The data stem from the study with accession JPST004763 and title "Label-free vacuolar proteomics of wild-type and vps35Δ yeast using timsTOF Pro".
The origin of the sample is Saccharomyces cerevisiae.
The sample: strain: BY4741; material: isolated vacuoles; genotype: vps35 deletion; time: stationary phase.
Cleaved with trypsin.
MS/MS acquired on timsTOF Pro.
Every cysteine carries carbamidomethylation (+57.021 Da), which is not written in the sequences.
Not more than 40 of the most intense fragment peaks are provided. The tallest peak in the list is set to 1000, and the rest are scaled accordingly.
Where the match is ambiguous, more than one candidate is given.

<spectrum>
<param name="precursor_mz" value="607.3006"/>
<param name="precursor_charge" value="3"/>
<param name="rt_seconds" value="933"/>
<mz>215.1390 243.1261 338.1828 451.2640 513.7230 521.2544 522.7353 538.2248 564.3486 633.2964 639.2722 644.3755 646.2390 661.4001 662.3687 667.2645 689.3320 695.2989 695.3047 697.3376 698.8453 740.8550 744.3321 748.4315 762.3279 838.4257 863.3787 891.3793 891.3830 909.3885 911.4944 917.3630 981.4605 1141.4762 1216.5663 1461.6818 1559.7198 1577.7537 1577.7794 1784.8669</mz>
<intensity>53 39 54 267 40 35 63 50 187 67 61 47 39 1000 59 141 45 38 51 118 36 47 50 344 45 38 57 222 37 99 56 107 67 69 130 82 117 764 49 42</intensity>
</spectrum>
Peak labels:
| m/z | ion |
|---|---|
| 338.1828 | y2 |
| 451.2640 | y3 |
| 564.3486 | y4 |
| 661.4001 | y5 |
| 748.4315 | y6 |
| 911.4944 | y7 |
| 697.3376 | y11^2+ |
| 740.8550 | y12^2+ |
| 1577.7537 | y13 |
| 909.3885 | b8 |
| 644.3755 | y5-17 |
| 633.2964 | b6-18 |
| 891.3830 | b8-18 |
| 1141.4762 | b10-18 |
| 215.1390 | a2 |
| 538.2248 | internal PSHSE |
| 667.2645 | internal PSHSEE |
Suggested sequence: ELPSHSEEYSPLLYR
P(correct): 0.99
Mods: none; Chemical formula: C82H122N20O27; Calculated monoisotopic mass: 1818.8788 Da; Precursor error: +0.6 ppm; Intensity explained: 69%; Cleavages seen: 9 of 14; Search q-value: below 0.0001; Measured neutral mass: 1818.880 Da; Stretches of unproven order: E1-L2, H5-E8, Y14-R15